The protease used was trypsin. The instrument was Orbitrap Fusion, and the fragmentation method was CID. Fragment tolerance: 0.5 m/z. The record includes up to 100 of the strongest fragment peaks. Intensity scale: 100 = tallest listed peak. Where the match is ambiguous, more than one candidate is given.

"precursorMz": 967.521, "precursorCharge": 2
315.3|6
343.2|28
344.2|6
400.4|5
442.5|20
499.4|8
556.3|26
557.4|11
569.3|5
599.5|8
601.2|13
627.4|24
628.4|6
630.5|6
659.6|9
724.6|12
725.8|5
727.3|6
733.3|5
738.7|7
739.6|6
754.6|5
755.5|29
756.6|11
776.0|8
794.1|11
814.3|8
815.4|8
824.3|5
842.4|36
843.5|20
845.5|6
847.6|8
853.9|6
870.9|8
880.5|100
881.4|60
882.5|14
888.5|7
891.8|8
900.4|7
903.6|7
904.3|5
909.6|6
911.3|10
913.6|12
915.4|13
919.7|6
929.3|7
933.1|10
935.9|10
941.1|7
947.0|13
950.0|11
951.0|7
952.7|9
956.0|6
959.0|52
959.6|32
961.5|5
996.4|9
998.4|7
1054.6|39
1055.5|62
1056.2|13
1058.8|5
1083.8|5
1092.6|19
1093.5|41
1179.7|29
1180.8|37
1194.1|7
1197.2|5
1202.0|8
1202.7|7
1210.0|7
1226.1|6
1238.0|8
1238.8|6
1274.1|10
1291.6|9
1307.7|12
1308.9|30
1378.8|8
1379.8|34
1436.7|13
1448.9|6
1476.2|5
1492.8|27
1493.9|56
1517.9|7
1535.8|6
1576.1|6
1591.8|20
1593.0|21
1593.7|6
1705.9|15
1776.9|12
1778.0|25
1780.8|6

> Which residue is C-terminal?
R (arginine).

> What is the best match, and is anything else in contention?
(+229.16)-LVNAQSPDFAYVQPR
How sure: firm, 99%

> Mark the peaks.
315.3: a1, 343.2: b1, 400.4: y3, 442.5: b2, 499.4: y4, 556.3: b3, 557.4: b3 isotope, 599.5: a4, 627.4: b4, 628.4: b4 isotope, 733.3: y6, 755.5: b5, 756.6: b5 isotope, 842.4: b6, 843.5: b6 isotope, 880.5: y7, 881.4: y7 isotope, 959.0: precursor-H2O++, 1054.6: b8, 1092.6: y9, 1179.7: y10, 1307.7: y11, 1378.8: y12, 1492.8: y13, 1517.9: b12-NH3, 1591.8: y14, 1593.0: y14 isotope

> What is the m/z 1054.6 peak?
At m/z 1054.6 the ion is b8, which denotes the first 8 residues (LVNAQSPD), charge 1+.

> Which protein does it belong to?
Membrane-associated protein (PAPYR_1043, A0ABQ8UVC9), residues 394 to 408.

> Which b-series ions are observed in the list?
b1, b2, b3, b4, b5, b6 and b8.

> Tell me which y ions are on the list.
y3, y4, y6, y7, y9, y10, y11, y12, y13 and y14.